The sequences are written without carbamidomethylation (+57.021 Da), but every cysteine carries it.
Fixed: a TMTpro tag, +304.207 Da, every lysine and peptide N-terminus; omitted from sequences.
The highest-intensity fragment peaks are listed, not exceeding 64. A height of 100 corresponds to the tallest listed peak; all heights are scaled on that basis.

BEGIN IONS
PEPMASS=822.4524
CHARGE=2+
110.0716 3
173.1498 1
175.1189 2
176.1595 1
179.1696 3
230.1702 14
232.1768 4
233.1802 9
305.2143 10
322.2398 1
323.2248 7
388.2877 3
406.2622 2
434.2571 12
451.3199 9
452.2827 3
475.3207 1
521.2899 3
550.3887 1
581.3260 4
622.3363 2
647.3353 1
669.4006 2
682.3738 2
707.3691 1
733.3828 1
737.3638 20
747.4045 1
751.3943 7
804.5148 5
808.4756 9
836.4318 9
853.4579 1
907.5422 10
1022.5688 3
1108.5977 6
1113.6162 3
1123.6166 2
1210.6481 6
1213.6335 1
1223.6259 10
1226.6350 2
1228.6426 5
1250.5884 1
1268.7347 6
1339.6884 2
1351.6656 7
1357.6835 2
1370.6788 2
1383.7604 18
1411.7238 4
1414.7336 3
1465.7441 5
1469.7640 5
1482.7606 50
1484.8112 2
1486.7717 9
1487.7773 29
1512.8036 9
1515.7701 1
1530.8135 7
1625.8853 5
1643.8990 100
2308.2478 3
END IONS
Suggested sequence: ESTDVKDEL
Assignment confidence: 99%
Calculated monoisotopic mass: 1642.8911 Da | Matched intensity: 47% | Bonds covered: 8 of 8 | Observed mass: 1642.890 Da
Matched peaks: 305.2143 -> whole tag | 406.2622 -> a1 | 434.2571 -> b1 | 521.2899 -> b2 | 622.3363 -> b3 | 737.3638 -> b4 | 808.4756 -> y4 | 836.4318 -> b5 | 907.5422 -> y5 | 1022.5688 -> y6 | 1123.6166 -> y7 | 1210.6481 -> y8 | 1268.7347 -> b6 | 1383.7604 -> b7 | 1484.8112 -> a8 | 1512.8036 -> b8 | 1643.8990 -> p

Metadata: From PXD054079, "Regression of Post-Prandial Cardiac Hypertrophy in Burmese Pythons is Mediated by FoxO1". The specimen is from Python bivittatus. Conditions of this sample: material: heart ventricle tissue; mixed: pooled feeding timepoints (TMT multiplex). Protein digestion was performed with trypsin. The mass spectrometer was Q Exactive HF-X. These are deconvoluted peaks, so an ion of higher charge, the precursor included, can appear at its 1+ m/z.